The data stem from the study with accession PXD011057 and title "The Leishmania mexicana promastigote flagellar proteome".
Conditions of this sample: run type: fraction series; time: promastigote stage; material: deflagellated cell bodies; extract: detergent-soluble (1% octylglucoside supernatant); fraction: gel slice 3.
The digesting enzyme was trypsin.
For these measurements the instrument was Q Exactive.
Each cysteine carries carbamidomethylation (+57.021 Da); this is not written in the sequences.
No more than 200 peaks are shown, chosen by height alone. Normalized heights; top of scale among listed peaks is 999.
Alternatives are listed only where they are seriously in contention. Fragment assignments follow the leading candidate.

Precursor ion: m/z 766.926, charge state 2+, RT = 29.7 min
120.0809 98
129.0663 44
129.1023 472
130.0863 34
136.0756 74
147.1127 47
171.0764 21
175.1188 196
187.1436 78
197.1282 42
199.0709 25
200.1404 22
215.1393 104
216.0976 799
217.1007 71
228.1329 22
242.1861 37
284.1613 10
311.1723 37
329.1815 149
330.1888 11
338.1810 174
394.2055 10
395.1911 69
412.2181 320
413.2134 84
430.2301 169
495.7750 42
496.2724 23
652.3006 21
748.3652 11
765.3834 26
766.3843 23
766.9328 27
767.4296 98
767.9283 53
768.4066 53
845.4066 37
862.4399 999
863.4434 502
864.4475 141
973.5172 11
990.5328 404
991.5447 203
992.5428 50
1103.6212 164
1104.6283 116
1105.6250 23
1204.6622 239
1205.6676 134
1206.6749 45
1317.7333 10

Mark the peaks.
175.1188 y1 +R; 338.1810 y2 +Y; 652.3006 y5 +NAE; 862.4399 y7 +PL; 990.5328 y8 +K; 495.7750 y8++; 1103.6212 y9 +I; 1204.6622 y10 +T; 1317.7333 y11 +I; 216.0976 b2 +TN; 329.1815 b3 +I; 430.2301 b4 +T; 748.3652 y6-NH3; 845.4066 y7-NH3; 973.5172 y8-NH3; 199.0709 b2-NH3; 311.1723 b3-H2O; 412.2181 b4-H2O; 187.1436 int IT-CO; 197.1282 int IT-H2O; 200.1404 int NI-CO; 215.1393 int IT; 228.1329 int NI; 242.1861 int IK; 136.0756 Y immonium; 217.1007 b2 isotope; 496.2724 y8++ isotope; 863.4434 y7 isotope; 864.4475 y7 2nd isotope; 991.5447 y8 isotope; 992.5428 y8 2nd isotope; 1104.6283 y9 isotope; 1105.6250 y9 2nd isotope; 1205.6676 y10 isotope; 1206.6749 y10 2nd isotope

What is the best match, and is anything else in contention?
TNITIKPLNAEYR (99%)

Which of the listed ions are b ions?
b2, b3 and b4.

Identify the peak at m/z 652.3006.
The peak at m/z 652.3006 is y5: the last 5 residues (NAEYR), charge 1+.

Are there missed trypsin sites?
Missed sites: 0.

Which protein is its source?
Calpain catalytic domain-containing protein (LmxM_30_0440_1, E8NHG6), residues 161 to 173.